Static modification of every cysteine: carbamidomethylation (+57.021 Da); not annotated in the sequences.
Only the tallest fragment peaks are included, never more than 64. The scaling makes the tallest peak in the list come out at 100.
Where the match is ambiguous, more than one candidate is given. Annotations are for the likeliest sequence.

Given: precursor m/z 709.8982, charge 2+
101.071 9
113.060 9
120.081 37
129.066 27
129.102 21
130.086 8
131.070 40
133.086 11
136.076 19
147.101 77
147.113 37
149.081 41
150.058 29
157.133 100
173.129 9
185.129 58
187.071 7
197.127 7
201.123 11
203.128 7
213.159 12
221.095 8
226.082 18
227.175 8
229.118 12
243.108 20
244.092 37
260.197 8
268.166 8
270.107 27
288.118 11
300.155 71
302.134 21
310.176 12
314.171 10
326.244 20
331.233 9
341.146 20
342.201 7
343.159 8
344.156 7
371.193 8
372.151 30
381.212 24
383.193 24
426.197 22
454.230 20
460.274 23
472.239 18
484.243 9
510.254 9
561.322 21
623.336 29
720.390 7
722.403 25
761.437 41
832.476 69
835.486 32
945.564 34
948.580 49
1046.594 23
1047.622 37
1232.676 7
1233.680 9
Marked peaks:
ion	m/z
y1	147.113
y2	310.176
y3	381.212
y4	510.254
y5	623.336
y6	722.403
y7	835.486
y8	948.580
b2	129.066
b3	243.108
b4	372.151
y1-H2O	129.102
y1-NH3	130.086
b3-NH3	226.082
a2	101.071
a4	344.156
int(IEA)	314.171
int(VLL)	326.244
int(EVL)	342.201
int(NEV)	343.159
imm Y	136.076
Call: GANEVLLVIEAYK [0.99]
PTMs: none | Molecular formula: C65H107N15O20 | Mass error: +0.1 ppm | Bond coverage: 11 of 12 | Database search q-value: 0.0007 | Residues the ladder does not order: G1-A2

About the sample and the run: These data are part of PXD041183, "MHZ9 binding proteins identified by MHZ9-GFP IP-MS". The sample was sourced from Oryza sativa. The study identifies proteins that bind the rice protein MHZ9 by immunoprecipitation and mass spectrometry. Ethylene-treated etiolated seedlings expressing GFP-MHZ9 were to be compared with wild-type seedlings as negative control. Recorded for this sample: material: etiolated seedlings; treatment: ethylene; dose: 10 μL/L; time: 8 h ethylene, 2-day-old seedlings; extract: GFP-Trap immunoprecipitation. Protease used: trypsin. Analysis was carried out on Q Exactive.